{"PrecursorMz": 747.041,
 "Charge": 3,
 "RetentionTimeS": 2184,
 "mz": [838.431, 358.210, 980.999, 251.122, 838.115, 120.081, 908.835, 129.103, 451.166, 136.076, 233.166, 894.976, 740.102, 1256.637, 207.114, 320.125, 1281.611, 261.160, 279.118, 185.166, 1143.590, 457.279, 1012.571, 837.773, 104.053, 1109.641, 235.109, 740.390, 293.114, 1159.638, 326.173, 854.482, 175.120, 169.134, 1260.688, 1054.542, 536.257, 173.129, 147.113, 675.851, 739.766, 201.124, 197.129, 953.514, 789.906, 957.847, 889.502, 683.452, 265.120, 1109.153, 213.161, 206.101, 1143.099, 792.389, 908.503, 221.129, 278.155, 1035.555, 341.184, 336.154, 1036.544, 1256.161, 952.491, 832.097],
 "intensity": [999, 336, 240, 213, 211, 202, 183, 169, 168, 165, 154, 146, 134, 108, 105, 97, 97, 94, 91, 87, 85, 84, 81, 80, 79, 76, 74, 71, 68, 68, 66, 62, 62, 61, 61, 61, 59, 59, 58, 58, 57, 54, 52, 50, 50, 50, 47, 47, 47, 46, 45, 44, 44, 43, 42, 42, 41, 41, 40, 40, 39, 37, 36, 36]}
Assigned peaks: 175.120 is y1; 675.851 is y11^2+; 789.906 is y13^2+; 838.431 is y14^2+; 894.976 is y15^2+; 952.491 is y16^2+; 980.999 is y17^2+; 1054.542 is y18^2+; 279.118 is b2; 451.166 is b4; 251.122 is a2; 320.125 is internal-FGD; 326.173 is internal-DIP; 104.053 is Imm-M; 120.081 is Imm-F; 136.076 is Imm-Y
ID: MFGDIPVEISPMYEGERIR 90%
Chemical formula: C99H155N25O30S2 | Calculated monoisotopic mass: 2238.0813 Da | Share of listed intensity explained: 42% | Cleavages seen: 8 of 18 | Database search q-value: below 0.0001 | Source protein: Acetyl-CoA decarbonylase/synthase complex subunit beta (cdhB, Q6LYK8)

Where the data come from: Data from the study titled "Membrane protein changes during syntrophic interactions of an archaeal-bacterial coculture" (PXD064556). Species in the dataset: Nitratidesulfovibrio vulgaris str. Hildenborough and Methanococcus maripaludis S2. Recorded for this sample: material: whole cells; medium: CCMA medium, anaerobic, 37 °C; time: stationary phase. Cleavage enzyme: trypsin. Precursors were fragmented using HCD; instrument: Orbitrap Exploris 480.